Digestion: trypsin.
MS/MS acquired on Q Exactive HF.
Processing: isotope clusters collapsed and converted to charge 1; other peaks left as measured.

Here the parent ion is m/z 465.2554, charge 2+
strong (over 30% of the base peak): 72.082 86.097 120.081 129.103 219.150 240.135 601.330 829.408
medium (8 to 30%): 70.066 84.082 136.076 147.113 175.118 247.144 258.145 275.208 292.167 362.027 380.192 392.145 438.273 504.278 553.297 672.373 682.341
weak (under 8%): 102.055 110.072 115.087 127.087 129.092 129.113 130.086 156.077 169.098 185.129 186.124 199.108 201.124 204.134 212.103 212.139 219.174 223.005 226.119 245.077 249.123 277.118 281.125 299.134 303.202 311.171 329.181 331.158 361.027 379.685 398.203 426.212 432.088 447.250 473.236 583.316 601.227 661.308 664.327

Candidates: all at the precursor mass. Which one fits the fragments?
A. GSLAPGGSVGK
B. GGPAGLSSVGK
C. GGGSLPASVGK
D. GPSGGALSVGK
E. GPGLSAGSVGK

Candidate A. b and y ions matched in the spectrum: 9 for A, 4 for B, 3 for C, 4 for D and 5 for E.

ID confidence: 0.99
Fragment annotation:
m/z 601.330: y(7)
m/z 72.082: imm(V)
m/z 240.135: b(3)-H2O
m/z 86.097: imm(L/I)
m/z 129.103: y(1)-H2O
m/z 258.145: b(3)
m/z 84.082: imm(K-NH3)
m/z 70.066: imm(P)
m/z 672.373: y(8)
m/z 292.167: y(7)-H2O^2
m/z 147.113: y(1)
m/z 504.278: y(6)
m/z 130.086: y(1)-NH3
m/z 583.316: y(7)-H2O
m/z 299.134: internal PGGS
m/z 212.103: internal PGG
m/z 303.202: y(3)
m/z 204.134: y(2)
m/z 398.203: internal PGGSV
m/z 447.250: y(5)
m/z 329.181: b(4)
m/z 201.124: internal SL
m/z 185.129: internal LA
m/z 226.119: internal APG
m/z 186.124: y(2)-H2O
m/z 311.171: b(4)-H2O
m/z 169.098: internal AP